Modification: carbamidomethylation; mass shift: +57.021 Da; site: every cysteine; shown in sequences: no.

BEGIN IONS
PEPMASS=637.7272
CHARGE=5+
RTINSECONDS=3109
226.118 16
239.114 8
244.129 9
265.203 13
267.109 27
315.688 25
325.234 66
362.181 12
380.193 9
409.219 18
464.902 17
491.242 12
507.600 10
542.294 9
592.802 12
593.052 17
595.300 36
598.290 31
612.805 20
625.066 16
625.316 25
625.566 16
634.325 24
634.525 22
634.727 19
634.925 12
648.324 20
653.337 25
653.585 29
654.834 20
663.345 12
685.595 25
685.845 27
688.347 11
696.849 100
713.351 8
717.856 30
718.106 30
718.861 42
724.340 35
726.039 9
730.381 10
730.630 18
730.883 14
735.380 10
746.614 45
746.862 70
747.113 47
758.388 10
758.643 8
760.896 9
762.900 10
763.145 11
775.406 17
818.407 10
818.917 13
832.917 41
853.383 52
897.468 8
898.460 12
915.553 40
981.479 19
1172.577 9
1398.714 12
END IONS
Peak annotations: a2 239.114; int DK 244.129; b2 267.109; b3-H2O 362.181; b3 380.193; y3 409.219; y12^3 464.902; y7^2 491.242; y13^3 507.600; y4 595.300; b10^2 598.290; y10^2 612.805; p-NH3^5 634.325; p-NH3^5 iso1 634.525; p-NH3^5 iso2 634.727; p-NH3^5 iso3 634.925; y11^2 648.324; b11^2 654.834; y12^2 696.849; b12^2 718.861; y5 724.340; b20^3 735.380; y13^2 760.896; b13^2 775.406; y14^2 818.407; b14^2 832.917; y6 853.383; y7 981.479
Proposed peptide: HELLNSTREDLQLDKPASGVKEEWYAR
Conf.: 99%
Modified residues: none
Elemental formula: C139H218N40O46
Mass error: +1.5 ppm
Share of listed intensity explained: 47%
Protein: General transcription factor II-I (GTF2I, P78347)
Organism: Homo sapiens
Neutral mass: 3183.600 Da
Residues the ladder does not order: H1-E2, L4-D10, S18-V20, Y25-R27

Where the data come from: The sample comes from Homo sapiens. The sample: strain: U2OS; treatment: hydroxyurea; time: 2 h; extract: His10-SUMO-2 conjugate purification (denaturing). The proteins had been digested by trypsin. Fragment ions were generated by HCD.